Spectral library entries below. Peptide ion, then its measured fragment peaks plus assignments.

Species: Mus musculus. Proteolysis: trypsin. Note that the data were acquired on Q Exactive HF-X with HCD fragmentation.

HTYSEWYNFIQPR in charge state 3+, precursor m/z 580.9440
(101.071,27) Imm-Q;(120.081,73) Imm-F;(127.087,21);
(129.103,47);(130.065,25);(136.076,96) Imm-Y;
(147.113,27);(159.092,73) Imm-W;(180.102,54);
(187.087,19);(215.725,18);(230.114,17);
(246.181,18);(261.127,86);(272.172,29) y2;
(374.210,19);(388.219,53);(400.230,37) y3;
(477.948,48);(485.284,30);(505.627,33);
(513.316,47) y4;(548.313,34);(549.303,39);
(567.306,29);(586.362,22);(618.252,28) b5;
(632.352,43);(660.383,37) y5;(667.892,30);
(715.916,22);(716.417,100);(774.428,48) y6;
(786.381,75);(804.331,35) b6;(807.441,22);
(846.449,25);(899.462,43);(920.502,18);
(1010.441,24)
Reliability: 0.99

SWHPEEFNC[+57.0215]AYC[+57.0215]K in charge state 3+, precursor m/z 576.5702
(102.055,10) Imm-E;(110.072,23) Imm-H;(120.081,74) Imm-F;
(129.102,25) y1-H2O;(130.087,13) y1-NH3;(133.043,29) Imm-C(cam);
(136.076,100) Imm-Y;(147.113,27) y1;(159.092,7) Imm-W;
(166.114,10);(175.119,7);(181.097,6);
(204.135,14);(262.119,6) internal FN;(265.118,67);
(275.172,16);(293.113,48);(306.701,7);
(307.144,41) y2;(324.102,11) internal YC[+57.0215];(393.168,7) b3-H2O;
(411.178,34) b3;(422.156,18);(443.199,7);
(470.207,47) y3;(489.304,14);(541.244,32) y4;
(550.282,60);(600.338,7);(617.361,15);
(637.272,9) b5;(701.274,24) y5;(730.445,22);
(766.315,28) b6;(798.288,9) y6-NH3;(815.315,11) y6;
(859.490,52);(913.385,13) b7;(988.533,15);
(1027.429,7) b8
Reliability: 0.99